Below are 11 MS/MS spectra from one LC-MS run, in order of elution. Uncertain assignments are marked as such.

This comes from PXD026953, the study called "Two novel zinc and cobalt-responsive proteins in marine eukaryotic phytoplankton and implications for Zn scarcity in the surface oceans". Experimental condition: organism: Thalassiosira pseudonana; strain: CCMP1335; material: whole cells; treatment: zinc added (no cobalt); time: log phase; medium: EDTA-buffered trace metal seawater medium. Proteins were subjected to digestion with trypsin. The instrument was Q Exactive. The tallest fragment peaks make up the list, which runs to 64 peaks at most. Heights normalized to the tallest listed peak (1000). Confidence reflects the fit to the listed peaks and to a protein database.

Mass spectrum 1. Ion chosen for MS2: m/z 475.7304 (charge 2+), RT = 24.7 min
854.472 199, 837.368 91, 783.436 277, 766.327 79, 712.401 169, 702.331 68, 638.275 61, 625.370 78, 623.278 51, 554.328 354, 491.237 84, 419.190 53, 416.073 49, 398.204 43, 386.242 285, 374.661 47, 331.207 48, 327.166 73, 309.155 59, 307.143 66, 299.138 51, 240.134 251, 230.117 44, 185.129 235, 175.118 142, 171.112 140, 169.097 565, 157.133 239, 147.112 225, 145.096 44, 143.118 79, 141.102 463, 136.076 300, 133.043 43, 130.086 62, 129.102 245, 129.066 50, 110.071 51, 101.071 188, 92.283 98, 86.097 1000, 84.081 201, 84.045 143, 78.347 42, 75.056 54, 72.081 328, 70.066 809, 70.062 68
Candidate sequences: {"IAQM[+15.9949]C[+57.0215]GVR": "high"}
PTMs: oxidation on M4 and carbamidomethylation on C5
Error: -1.2 ppm
Intensity explained: 33%
Fragment ions:
72.081  immonium V
84.045  immonium Q-NH3
86.097  immonium L/I
101.071  immonium Q
133.043  immonium C(cam)
157.133  a2
175.118  y1
185.129  b2
331.207  y3
419.190  y7 2+
491.237  y4
638.275  y5
702.331  y6-CH4SO
766.327  y6
837.368  y7

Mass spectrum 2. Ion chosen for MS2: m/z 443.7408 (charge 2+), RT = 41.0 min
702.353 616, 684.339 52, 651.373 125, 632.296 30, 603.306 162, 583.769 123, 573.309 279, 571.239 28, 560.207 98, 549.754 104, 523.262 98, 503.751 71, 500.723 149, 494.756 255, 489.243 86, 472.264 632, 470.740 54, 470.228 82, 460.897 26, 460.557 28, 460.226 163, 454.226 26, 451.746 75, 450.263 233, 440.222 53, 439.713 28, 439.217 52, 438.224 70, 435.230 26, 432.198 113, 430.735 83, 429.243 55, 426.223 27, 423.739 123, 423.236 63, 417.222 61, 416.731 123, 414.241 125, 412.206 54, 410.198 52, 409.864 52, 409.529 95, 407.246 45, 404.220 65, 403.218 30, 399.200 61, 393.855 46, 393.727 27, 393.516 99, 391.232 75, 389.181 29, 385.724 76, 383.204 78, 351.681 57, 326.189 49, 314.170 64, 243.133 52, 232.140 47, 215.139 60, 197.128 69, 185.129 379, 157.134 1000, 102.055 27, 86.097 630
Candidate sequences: {"AIELNNGR": "fairly high"}
PTMs: none
Error: +0.2 ppm
Intensity explained: 44%
Fragment ions:
86.097  immonium L/I
102.055  immonium E
157.134  a2
185.129  b2
215.139  int IE-CO
232.140  y2
243.133  int IE
314.170  b3
351.681  y6 2+
399.200  int LNNG
435.230  prec-NH3 2+
460.226  y4
573.309  y5
684.339  y6-H2O
702.353  y6

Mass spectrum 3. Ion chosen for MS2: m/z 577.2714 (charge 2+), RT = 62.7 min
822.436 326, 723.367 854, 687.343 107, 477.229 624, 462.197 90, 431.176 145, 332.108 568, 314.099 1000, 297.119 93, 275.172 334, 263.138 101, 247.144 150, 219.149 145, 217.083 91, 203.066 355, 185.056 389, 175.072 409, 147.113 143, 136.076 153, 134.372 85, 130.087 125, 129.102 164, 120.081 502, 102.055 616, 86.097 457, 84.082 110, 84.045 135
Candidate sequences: {"DSEVFVSDGAK": "high"}
PTMs: none
Error: -1.4 ppm
Intensity explained: 87%
Fragment ions:
84.045  immonium E-H2O
84.082  immonium K-NH3
102.055  immonium E
120.081  immonium F
129.102  y1-H2O
130.087  y1-NH3
147.113  y1
175.072  a2
185.056  b2-H2O
203.066  b2
217.083  int SE
219.149  int VF-CO
247.144  int VF
275.172  y3
314.099  b3-H2O
332.108  b3
431.176  b4
477.229  y5
723.367  y7
822.436  y8

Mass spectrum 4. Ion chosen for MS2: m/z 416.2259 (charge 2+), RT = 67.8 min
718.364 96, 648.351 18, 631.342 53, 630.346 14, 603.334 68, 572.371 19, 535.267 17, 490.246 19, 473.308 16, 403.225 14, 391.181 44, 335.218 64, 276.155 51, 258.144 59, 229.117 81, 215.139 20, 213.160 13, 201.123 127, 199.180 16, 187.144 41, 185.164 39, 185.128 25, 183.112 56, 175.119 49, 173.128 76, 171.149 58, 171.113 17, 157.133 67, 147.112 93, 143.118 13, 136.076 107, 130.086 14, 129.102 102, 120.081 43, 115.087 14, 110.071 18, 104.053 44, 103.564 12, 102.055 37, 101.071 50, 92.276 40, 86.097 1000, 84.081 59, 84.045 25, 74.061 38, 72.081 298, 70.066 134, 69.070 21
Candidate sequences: {"IDLVDEK": "fairly high"}
PTMs: none
Error: -1.6 ppm
Intensity explained: 65%
Fragment ions:
72.081  immonium V
84.045  immonium E-H2O
84.081  immonium K-NH3
86.097  immonium L/I
102.055  immonium E
129.102  y1-H2O
130.086  y1-NH3
147.112  y1
185.164  int LV-CO
201.123  a2
213.160  int LV
229.117  b2
258.144  y2-H2O
276.155  y2
391.181  y3
490.246  y4
603.334  y5
718.364  y6

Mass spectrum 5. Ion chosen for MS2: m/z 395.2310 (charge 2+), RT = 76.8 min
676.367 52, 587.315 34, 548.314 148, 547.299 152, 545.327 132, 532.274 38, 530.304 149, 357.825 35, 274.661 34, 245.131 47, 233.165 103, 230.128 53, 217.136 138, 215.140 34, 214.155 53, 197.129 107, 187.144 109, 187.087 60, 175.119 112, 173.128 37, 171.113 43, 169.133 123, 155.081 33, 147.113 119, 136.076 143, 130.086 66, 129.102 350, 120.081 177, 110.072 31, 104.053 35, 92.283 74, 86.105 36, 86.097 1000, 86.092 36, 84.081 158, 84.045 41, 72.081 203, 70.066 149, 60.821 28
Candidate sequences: no reliable match

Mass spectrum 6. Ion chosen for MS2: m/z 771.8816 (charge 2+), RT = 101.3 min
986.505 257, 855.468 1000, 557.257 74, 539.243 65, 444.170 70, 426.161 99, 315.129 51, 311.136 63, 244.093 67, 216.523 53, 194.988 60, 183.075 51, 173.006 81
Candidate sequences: {"EAQDLMPGGVSSPVR": "low"}
Fragment ions:
183.075  b2-H2O
244.093  int QD
311.136  b3-H2O
315.129  int AQD
426.161  b4-H2O
444.170  b4
539.243  b5-H2O
557.257  b5
855.468  y9
986.505  y10

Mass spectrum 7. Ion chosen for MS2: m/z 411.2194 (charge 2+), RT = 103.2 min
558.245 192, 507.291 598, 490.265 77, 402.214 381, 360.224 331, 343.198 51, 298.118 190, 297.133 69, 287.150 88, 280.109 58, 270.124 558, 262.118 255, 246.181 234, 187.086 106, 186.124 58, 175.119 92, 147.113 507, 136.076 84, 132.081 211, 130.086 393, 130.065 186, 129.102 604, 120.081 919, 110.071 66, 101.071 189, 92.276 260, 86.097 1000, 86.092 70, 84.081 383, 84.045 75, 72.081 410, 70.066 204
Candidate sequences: none found

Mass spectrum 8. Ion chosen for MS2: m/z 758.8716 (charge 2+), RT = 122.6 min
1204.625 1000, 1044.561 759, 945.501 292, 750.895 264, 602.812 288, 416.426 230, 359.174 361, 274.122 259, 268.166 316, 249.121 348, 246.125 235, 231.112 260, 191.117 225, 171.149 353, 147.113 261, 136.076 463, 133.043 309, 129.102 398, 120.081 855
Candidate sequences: no reliable match

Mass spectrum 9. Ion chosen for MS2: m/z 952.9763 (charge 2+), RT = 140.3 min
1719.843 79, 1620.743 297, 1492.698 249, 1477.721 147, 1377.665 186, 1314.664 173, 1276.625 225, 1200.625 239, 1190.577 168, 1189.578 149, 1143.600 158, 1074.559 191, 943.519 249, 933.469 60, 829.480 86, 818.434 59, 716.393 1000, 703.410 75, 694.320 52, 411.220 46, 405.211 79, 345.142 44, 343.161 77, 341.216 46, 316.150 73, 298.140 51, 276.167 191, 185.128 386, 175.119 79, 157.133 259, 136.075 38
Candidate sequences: not identified
Some peaks fit a peptide that may have been co-isolated: AIVGADTSDMNLPTLETR (2+), giving y1 175.119, b2 185.128, y2 276.167, b4 341.216, y3 405.211, y6 716.393, y7 829.480, y8 943.519, y9 1074.559, y11 1276.625, y12 1377.665, y13 1492.698, y15 1620.743

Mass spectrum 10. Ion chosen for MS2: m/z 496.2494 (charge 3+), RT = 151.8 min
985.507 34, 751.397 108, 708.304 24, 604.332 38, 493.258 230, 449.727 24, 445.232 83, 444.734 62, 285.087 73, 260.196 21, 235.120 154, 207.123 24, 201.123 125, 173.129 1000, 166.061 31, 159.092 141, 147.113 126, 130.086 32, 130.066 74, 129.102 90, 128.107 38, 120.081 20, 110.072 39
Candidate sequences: no confident match

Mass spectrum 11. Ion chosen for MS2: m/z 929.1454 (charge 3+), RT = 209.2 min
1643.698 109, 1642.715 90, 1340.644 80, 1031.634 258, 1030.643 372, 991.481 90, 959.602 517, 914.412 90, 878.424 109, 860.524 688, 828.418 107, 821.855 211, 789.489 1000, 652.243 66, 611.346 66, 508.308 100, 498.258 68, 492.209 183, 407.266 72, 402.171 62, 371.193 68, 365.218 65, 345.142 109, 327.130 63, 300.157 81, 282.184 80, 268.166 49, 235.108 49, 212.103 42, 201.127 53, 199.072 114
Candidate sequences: {"DTQFC[+57.0215]YSDKPTIADLAVAPALTFIK": "fairly high"}
PTMs: carbamidomethylation on C5
Error: +3.6 ppm
Intensity explained: 78%
Fragment ions:
199.072  b2-H2O
268.166  int VAP
282.184  int PAL
300.157  int IAD
327.130  b3-H2O
345.142  b3
371.193  int ADLA
407.266  y3
492.209  b4
498.258  int PTIAD
508.308  y4
611.346  int PTIADL
652.243  b5
789.489  y7
821.855  b14 2+
860.524  y8
959.602  y9
1030.643  y10
1642.715  b14